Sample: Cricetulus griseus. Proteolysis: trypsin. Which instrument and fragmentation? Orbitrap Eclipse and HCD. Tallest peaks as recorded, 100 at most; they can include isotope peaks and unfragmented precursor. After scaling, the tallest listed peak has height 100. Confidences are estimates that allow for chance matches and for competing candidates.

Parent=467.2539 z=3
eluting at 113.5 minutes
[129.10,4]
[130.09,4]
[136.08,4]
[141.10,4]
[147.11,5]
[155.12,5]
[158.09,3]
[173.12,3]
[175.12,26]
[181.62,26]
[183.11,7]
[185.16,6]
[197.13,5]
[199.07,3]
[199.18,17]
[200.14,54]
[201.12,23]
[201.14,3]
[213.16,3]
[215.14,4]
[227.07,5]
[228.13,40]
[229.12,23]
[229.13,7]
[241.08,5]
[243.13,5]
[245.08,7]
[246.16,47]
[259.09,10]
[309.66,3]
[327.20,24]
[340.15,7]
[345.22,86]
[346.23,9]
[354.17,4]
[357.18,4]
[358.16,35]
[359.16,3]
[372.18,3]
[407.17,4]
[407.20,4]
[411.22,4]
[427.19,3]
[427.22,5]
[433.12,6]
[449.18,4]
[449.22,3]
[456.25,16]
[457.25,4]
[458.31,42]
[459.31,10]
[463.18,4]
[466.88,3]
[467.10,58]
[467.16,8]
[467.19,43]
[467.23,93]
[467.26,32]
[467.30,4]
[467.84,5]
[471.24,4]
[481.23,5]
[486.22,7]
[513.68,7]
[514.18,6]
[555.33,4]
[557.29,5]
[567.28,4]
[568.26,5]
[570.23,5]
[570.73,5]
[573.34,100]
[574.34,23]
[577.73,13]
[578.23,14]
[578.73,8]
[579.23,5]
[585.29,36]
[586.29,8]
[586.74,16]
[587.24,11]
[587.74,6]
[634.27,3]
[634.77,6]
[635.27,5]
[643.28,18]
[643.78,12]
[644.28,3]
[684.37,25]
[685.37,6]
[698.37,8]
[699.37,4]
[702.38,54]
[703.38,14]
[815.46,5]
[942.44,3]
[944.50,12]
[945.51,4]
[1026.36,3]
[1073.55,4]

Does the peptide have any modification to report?
No.

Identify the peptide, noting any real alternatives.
{"NIVEEIEDLVAR": "almost certain, 99%"}

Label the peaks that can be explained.
y5+ 573.34; y3+ 345.22; y6+ 702.38; a2+ 200.14; y2+ 246.16; y4+ 458.31; b2+ 228.13; b5+ 585.29; internal VEE 358.16; y1+ 175.12; y6-H2O+ 684.37; b3+ 327.20; internal VE 229.12; y5+ iso1 574.34; internal VE-CO 201.12; b4+ 456.25; y6+ iso1 703.38; y8+ 944.50; y4+ iso1 459.31; internal EE 259.09; y3+ iso1 346.23; b6+ 698.37; b5+ iso1 586.29; internal ED 245.08; y2-NH3+ 229.13; internal VEE-H2O 340.15; y6-H2O+ iso1 685.37; internal IV-CO 185.16; internal EI 243.13; b5-NH3+ 568.26; a5+ 557.29; internal EE-H2O 241.08; y7+ 815.46; internal ED-H2O 227.07; internal EEI-H2O 354.17; y5-H2O+ 555.33; b5-H2O+ 567.28; y8+ iso1 945.51; y9+ 1073.55; internal IVEE 471.24; internal EI-CO 215.14; b4+ iso1 457.25; b6+ iso1 699.37; b8+ 942.44; y3++ 173.12; y1-NH3+ 158.09; a2+ iso1 201.14; internal VEE iso1 359.16; internal IV 213.16; internal EEI 372.18